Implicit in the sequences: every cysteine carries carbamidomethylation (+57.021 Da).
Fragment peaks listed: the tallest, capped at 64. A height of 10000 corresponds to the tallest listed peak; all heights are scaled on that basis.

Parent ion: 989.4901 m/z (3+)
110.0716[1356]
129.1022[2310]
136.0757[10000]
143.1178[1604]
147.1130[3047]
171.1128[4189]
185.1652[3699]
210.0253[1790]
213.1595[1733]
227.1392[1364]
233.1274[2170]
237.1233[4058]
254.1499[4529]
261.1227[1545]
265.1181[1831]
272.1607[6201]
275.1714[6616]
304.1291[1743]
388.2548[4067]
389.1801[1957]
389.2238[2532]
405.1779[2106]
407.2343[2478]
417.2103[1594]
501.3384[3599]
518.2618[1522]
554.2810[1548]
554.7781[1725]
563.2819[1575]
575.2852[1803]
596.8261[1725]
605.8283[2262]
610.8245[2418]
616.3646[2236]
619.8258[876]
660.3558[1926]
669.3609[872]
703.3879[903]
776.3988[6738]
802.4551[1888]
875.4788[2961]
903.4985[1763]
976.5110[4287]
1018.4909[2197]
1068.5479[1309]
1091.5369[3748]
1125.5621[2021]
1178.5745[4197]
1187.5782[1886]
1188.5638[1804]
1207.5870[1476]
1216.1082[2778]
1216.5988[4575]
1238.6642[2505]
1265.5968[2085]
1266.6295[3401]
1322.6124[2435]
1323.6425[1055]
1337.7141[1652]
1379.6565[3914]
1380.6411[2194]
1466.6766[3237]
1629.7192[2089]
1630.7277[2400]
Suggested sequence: IGTYTGPLQHGIVYSGGSSDTVCDLLGAK [99%]
Modifications: only the fixed ones
Elemental formula: C129H204N34O44S
Monoisotopic mass: 2965.4491 Da
Matched intensity: 79%
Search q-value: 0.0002
Organism: Felis catus
Neutral mass: 2965.448 Da
Order taken from the database: I1-G2, P7-Q9, G27-A28
Peak assignments:
* 136.0757 = immonium Y
* 776.3988 = y7
* 275.1714 = y3
* 272.1607 = b3
* 254.1499 = b3-H2O
* 976.5110 = y9
* 1178.5745 = y11
* 171.1128 = b2
* 388.2548 = y4
* 237.1233 = int(TY-CO)
* 1379.6565 = y14
* 1091.5369 = y10
* 185.1652 = int(IV-CO)
* 501.3384 = y5
* 1266.6295 = y25++
* 1466.6766 = y15
* 147.1130 = y1
* 875.4788 = y8
* 1216.1082 = y24++
* 1238.6642 = b12
* 1322.6124 = y13
* 610.8245 = b12-H2O++
* 1630.7277 = y16 iso1
* 129.1022 = y1-H2O
* 616.3646 = y6
* 1018.4909 = y20++
* 1629.7192 = y16
* 1265.5968 = y12
* 1125.5621 = b11
* 660.3558 = b13-H2O++
* 1187.5782 = y23++
* 265.1181 = int(TY)
* 575.2852 = b6-H2O
* 213.1595 = int(IV)
* 554.7781 = b11-NH3++
* 1337.7141 = b13
* 143.1178 = a2
* 417.2103 = b4-H2O
* 563.2819 = b11++
* 554.2810 = b11-H2O++
* 518.2618 = b5-H2O
* 1207.5870 = y24-NH3++
* 110.0716 = immonium H
* 1068.5479 = b10
* 619.8258 = b12++
* 669.3609 = b13++

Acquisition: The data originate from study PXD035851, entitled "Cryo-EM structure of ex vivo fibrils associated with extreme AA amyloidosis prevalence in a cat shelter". The biological material was derived from Felis catus. Sample conditions: strain: domestic short hair; material: kidney; health: AA amyloidosis with renal failure; setting: animal shelter. enzyme=trypsin. Acquired on Q Exactive with HCD.